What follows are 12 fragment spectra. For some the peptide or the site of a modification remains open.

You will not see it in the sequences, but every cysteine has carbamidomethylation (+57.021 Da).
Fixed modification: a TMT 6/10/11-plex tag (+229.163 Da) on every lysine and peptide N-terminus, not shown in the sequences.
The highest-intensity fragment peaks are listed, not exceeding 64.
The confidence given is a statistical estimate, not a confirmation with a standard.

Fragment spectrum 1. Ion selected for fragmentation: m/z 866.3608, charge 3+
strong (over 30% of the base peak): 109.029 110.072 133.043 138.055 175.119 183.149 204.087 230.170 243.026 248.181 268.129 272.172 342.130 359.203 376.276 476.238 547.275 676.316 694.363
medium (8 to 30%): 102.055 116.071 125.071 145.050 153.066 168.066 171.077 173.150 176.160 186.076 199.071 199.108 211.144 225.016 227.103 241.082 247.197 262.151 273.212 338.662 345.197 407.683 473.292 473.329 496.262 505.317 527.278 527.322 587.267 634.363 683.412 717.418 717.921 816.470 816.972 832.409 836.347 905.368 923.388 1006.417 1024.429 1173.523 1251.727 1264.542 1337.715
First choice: no confident match

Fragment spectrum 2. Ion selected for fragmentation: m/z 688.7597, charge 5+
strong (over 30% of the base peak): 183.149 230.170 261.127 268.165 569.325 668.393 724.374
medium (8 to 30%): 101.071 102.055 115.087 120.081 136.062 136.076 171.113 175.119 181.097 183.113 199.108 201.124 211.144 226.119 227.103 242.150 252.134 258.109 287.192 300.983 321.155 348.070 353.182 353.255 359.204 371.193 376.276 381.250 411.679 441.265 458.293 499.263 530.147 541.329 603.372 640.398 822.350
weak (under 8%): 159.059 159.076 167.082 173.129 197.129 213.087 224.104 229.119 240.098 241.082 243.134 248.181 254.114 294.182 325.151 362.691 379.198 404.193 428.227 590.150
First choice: unidentified

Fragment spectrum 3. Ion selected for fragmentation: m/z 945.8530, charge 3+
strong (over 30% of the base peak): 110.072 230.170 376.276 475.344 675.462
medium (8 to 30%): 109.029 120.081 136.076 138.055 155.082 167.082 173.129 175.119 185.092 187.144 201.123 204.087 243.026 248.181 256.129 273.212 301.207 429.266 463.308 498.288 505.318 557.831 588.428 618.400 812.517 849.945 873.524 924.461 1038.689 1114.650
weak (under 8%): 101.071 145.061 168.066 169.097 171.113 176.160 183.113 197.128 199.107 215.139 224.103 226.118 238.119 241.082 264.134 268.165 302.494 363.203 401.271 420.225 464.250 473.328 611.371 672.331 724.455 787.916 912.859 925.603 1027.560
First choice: unidentified

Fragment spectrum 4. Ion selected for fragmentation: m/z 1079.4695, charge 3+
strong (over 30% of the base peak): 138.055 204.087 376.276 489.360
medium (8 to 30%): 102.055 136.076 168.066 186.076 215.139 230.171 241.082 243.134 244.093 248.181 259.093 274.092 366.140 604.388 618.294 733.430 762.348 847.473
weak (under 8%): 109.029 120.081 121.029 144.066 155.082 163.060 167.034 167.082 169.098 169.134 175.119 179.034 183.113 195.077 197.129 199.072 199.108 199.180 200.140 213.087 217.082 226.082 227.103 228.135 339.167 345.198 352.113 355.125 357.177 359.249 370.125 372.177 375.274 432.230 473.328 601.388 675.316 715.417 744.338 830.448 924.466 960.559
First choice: no reliable match

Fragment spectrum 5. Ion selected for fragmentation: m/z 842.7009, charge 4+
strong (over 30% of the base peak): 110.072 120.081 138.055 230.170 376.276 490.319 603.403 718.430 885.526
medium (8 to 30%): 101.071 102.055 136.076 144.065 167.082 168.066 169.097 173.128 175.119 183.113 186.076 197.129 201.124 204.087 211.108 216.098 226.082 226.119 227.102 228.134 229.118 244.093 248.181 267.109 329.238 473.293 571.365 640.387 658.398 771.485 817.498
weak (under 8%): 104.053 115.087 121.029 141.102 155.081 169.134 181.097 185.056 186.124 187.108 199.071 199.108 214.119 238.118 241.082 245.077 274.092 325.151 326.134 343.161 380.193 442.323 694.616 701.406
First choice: unknown

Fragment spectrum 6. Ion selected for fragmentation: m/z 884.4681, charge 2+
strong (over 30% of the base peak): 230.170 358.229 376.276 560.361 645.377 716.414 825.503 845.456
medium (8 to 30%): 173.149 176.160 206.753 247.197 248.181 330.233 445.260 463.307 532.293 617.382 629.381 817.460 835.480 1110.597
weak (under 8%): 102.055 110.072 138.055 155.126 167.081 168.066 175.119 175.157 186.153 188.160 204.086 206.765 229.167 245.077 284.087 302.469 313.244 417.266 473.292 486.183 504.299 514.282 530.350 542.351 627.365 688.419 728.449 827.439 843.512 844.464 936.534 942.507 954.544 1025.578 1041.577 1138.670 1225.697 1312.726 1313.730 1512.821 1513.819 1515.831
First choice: QSSLAEPVS[+79.9663]PSK (prob. 0.99)
Protein: A-kinase anchor protein 10, mitochondrial (AKAP10, O43572)
Taxon: Homo sapiens
Fragment annotation: 230.170 [tag ion], 845.456 [b6], 825.503 [y6-H3PO4], 560.361 [y3], 376.276 [y1], 358.229 [b1], 716.414 [b5], 645.377 [b4], 532.293 [b3], 629.381 [y4-H3PO4], 835.480 [precursor-H3PO4++], 445.260 [b2], 330.233 [a1], 617.382 [a4], 817.460 [a6], 463.307 [y2], 1110.597 [b9-H3PO4], 1025.578 [y8-H3PO4], 728.449 [y5-H3PO4], 417.266 [a2], 954.544 [y7-H3PO4], 102.055 [imm(E)], 514.282 [b3-H2O], 688.419 [a5], 1313.730 [y11-H3PO4 M+1], 627.365 [b4-H2O], 1312.726 [y11-H3PO4], 542.351 [y3-H2O], 504.299 [a3], 1138.670 [y9-H3PO4], 827.439 [b6-H2O], 1225.697 [y10-H3PO4], 1041.577 [b8], 942.507 [b7]

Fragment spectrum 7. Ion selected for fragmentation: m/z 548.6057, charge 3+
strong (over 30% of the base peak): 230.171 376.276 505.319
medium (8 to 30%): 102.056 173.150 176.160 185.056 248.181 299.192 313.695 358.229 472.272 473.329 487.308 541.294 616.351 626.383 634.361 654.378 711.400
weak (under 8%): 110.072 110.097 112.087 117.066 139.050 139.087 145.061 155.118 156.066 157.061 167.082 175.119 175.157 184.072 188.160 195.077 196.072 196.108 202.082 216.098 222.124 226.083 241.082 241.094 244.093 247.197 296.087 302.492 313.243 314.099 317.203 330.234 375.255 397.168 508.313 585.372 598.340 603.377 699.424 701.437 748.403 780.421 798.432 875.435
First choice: QNS[+79.9663]LGSNEEK (prob. 0.98)
Protein: WW domain-binding protein 4 (WBP4, O75554)
Taxon: Homo sapiens
Fragment annotation: 376.276 [y1], 230.171 [tag ion], 505.319 [y2], 541.294 [b3-H3PO4], 358.229 [b1], 654.378 [b4-H3PO4], 472.272 [b2], 487.308 [y2-H2O], 102.056 [imm(E)], 711.400 [b5-H3PO4], 634.361 [y3], 616.351 [y3-H2O], 226.083 [internal NE-H2O], 145.061 [internal GS], 330.234 [a1], 244.093 [internal NE], 216.098 [internal NE-CO], 202.082 [internal SN], 117.066 [internal GS-CO], 798.432 [b6-H3PO4], 748.403 [y4], 875.435 [y6-NH3], 184.072 [internal SN-H2O]

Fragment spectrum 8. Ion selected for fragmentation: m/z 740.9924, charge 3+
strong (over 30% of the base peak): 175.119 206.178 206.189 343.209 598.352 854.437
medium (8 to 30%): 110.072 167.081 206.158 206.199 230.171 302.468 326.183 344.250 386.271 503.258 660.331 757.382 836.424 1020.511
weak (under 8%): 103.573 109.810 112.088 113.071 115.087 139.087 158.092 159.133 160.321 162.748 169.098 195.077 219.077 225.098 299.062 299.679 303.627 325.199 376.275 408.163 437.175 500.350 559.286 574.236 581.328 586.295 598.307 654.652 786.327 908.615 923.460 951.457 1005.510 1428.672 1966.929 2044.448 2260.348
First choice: RPDHSGGS[+79.9663]PS[+79.9663]PPTSEPAR (prob. 0.80); alternatively RPDHS[+79.9663]GGSPS[+79.9663]PPTSEPAR (prob. 0.15)
The fragments leave the site open.
Protein: Smad nuclear-interacting protein 1 (SNIP1, Q8TAD8)
Taxon: Homo sapiens
Fragment annotation under the best match: 854.437 [y8], 343.209 [y3], 598.352 [b3], 175.119 [y1], 386.271 [b1], 1020.511 [y10-H3PO4], 757.382 [y7], 110.072 [imm(H)], 230.171 [tag ion], 326.183 [y3-NH3], 660.331 [y6], 503.258 [b8-H3PO4++], 836.424 [y8-H2O], 1005.510 [b8-H3PO4], 112.088 [imm(R-NH3)], 559.286 [y5], 158.092 [y1-NH3], 581.328 [b3-NH3], 169.098 [internal PA], 923.460 [y9-H3PO4], 299.679 [b3++], 325.199 [y3-H2O], 225.098 [internal HS], 437.175 [internal PDHS]

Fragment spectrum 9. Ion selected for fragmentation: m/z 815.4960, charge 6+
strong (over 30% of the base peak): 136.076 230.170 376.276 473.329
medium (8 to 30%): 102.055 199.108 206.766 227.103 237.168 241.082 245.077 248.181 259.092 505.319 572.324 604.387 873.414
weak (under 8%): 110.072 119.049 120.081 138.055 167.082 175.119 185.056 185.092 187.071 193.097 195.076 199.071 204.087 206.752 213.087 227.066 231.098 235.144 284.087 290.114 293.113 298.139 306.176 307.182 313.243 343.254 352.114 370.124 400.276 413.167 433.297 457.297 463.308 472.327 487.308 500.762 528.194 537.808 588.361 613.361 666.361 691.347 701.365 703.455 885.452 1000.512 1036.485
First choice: no peptide assigned

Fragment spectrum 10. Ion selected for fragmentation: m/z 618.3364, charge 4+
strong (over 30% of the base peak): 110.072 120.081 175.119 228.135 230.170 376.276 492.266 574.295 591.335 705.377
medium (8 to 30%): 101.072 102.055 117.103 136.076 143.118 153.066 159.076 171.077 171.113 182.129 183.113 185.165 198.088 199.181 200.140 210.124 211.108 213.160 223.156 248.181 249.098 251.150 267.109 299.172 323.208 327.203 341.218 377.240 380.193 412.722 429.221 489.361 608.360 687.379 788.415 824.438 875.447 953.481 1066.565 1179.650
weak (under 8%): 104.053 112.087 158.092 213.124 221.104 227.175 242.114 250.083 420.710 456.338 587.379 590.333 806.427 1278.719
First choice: FDVNTSAVQVLIEHIGNLDR isolated at M+1 (prob. 0.95)
Protein: Clathrin heavy chain 1 (CLTC, Q00610)
Taxon: Homo sapiens
Fragment annotation: 492.266 [b2], 175.119 [y1], 574.295 [y5], 591.335 [b3], 228.135 [internal VQ], 110.072 [imm(H)], 120.081 [imm(F)], 230.170 [tag ion], 705.377 [b4], 687.379 [y6], 824.438 [y7], 200.140 [internal VQ-CO], 101.072 [imm(Q)], 143.118 [internal AV-CO], 953.481 [y8], 267.109 [internal EH], 199.181 [internal LI-CO], 1179.650 [y10], 102.055 [imm(E)], 1066.565 [y9], 185.165 [internal VL-CO], 299.172 [internal AVQ], 213.160 [internal VL], 380.193 [internal IEH], 249.098 [internal EH-H2O], 171.113 [internal AV], 341.218 [internal QVL], 377.240 [b1], 327.203 [internal VQV], 223.156 [internal HI-CO], 875.447 [b6-H2O], 412.722 [y7++], 159.076 [internal SA], 788.415 [b5-H2O], 251.150 [internal HI], 227.175 [internal LI], 590.333 [y10++], 158.092 [y1-NH3], 806.427 [b5], 1278.719 [y11], 112.087 [imm(R-NH3)]

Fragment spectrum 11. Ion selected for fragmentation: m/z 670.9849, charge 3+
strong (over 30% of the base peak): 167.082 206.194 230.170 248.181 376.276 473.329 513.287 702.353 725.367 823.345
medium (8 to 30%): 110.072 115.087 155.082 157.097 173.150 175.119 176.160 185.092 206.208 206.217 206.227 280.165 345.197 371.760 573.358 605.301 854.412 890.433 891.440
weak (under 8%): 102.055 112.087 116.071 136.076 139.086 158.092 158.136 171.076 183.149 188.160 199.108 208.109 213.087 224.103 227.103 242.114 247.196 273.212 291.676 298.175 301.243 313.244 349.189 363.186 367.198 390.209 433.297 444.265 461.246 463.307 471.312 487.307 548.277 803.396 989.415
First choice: DVS[+79.9663]PDPSLSTPGSAGSAR isolated at M+1 (prob. 0.99)
Protein: Trans-acting T-cell-specific transcription factor GATA-3 (GATA3, P23771)
Taxon: Homo sapiens
Fragment annotation: 230.170 [tag ion], 702.353 [y8], 725.367 [b5-H3PO4], 513.287 [b3-H3PO4], 823.345 [b5], 175.119 [y1], 605.301 [y7], 891.440 [y10 M+1], 345.197 [b1], 890.433 [y10], 280.165 [internal PSL-H2O], 390.209 [y4], 112.087 [imm(R-NH3)], 548.277 [y6], 444.265 [b2], 989.415 [b7-H2O], 461.246 [y5], 158.092 [y1-NH3], 803.396 [y9], 242.114 [internal PGS], 224.103 [internal PGS-H2O], 298.175 [internal PSL]

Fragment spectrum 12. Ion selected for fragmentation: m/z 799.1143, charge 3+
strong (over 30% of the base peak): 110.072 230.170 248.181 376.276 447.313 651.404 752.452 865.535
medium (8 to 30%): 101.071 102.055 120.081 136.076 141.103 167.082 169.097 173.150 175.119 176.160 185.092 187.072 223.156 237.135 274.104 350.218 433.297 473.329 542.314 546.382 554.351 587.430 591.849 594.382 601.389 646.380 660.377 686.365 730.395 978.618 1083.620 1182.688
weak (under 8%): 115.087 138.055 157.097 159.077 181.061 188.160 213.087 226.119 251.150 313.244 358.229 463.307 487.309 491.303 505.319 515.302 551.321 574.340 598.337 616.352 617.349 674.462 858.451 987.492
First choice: KSPS[+79.9663]AGDVHILTGFAK (prob. 0.90); alternatively KS[+79.9663]PSAGDVHILTGFAK (prob. 0.10)
The fragments leave the site open.
Protein: Phosphatidylinositide phosphatase SAC2 (INPP5F, Q9Y2H2)
Taxon: Homo sapiens
Fragment annotation under the best match: 230.170 [tag ion], 376.276 [y1], 110.072 [imm(H)], 447.313 [y2], 752.452 [y5], 865.535 [y6], 651.404 [y4], 542.314 [b7-H3PO4++], 660.377 [b9-H3PO4++], 1083.620 [b7-H3PO4], 237.135 [internal VH], 1182.688 [b8-H3PO4], 591.849 [b8-H3PO4++], 594.382 [y3], 587.430 [b1], 167.082 [internal SP-H2O], 120.081 [imm(F)], 978.618 [y7], 223.156 [internal HI-CO], 185.092 [internal SP], 350.218 [internal VHI], 251.150 [internal HI], 674.462 [b2], 159.077 [internal TG], 157.097 [internal SP-CO], 463.307 [internal VHIL]

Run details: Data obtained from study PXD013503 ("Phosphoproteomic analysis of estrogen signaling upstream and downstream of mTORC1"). The sample comes from Homo sapiens. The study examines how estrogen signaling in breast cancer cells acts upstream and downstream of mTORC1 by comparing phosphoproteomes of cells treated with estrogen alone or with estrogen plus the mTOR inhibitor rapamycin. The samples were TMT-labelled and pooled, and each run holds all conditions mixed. Spectra from Q Exactive.